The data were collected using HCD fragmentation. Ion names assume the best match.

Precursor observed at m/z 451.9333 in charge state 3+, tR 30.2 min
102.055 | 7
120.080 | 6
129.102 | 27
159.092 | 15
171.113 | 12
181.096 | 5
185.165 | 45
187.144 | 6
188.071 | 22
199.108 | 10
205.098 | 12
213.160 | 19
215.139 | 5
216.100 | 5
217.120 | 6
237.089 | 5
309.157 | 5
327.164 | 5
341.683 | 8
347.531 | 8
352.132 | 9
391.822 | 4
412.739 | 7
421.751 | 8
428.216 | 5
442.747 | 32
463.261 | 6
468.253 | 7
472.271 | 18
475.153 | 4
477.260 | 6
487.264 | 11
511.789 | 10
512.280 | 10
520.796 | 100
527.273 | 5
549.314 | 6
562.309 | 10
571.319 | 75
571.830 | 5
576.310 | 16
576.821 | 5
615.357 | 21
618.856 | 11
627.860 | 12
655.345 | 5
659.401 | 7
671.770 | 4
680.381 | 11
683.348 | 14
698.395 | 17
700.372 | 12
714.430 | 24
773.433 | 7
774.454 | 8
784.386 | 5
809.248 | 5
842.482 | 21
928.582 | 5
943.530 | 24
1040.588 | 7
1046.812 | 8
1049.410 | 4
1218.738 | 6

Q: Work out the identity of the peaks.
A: y(1)-H2O at 102.055 | a(2) at 185.165 | int. LT-CO at 187.144 | y(2)-H2O at 199.108 | b(2) at 213.160 | int. LT at 215.139 | y(2) at 217.120 | int. PTQ-H2O at 309.157 | int. PTQ at 327.164 | y(9)^3 at 347.531 | y(7)-H2O^2 at 412.739 | y(7)^2 at 421.751 | int. TPTQ at 428.216 | y(8)-H2O^2 at 463.261 | y(8)^2 at 472.271 | y(4) at 487.264 | y(9)-H2O^2 at 511.789 | y(9)-NH3^2 at 512.280 | y(9)^2 at 520.796 | y(10)-H2O^2 at 562.309 | y(10)^2 at 571.319 | y(5) at 615.357 | y(11)-H2O^2 at 618.856 | y(11)^2 at 627.860 | y(6) at 714.430 | y(7) at 842.482 | y(8) at 943.530 | y(9) at 1040.588

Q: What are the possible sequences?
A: VLTPTQVKNRPT - 99%